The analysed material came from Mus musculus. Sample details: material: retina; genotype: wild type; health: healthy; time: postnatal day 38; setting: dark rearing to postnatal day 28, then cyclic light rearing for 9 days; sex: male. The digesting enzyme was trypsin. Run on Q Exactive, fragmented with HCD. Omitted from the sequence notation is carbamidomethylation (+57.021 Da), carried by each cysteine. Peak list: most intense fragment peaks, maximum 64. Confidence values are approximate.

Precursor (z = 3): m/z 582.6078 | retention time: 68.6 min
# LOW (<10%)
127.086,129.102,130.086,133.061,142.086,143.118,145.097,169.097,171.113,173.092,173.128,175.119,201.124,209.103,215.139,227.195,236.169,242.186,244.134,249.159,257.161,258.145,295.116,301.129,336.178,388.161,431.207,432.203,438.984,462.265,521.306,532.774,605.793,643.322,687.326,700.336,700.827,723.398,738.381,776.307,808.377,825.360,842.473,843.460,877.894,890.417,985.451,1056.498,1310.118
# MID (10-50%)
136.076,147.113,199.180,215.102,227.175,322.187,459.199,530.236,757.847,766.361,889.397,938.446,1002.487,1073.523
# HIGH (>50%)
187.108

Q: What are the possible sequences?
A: DVASYHALLDREENN [0.99]

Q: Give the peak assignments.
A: y1 +N 133.061, y7 889.397, y8 +L 1002.487, y9 +A 1073.523, y10^2 +H 605.793, y11^2 +Y 687.326, y13^2 +AS 766.361, b2 +DV 215.102, y8-NH3 985.451, y9-NH3 1056.498, y13-NH3^2 757.847, a2 187.108, a3 258.145, int VA-CO 143.118, int VA 171.113, int LL-CO 199.180, int HA 209.103, int LL 227.175, int YH 301.129, int HAL 322.187, int SYH 388.161, int ASYH 459.199, imm(Y) 136.076

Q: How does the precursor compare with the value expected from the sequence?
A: From the calculated m/z, 582.6078, an error of 0.0 ppm follows.

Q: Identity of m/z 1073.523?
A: m/z 1073.523 corresponds to y9, i.e. the last 9 residues (ALLDREENN), charge 1+.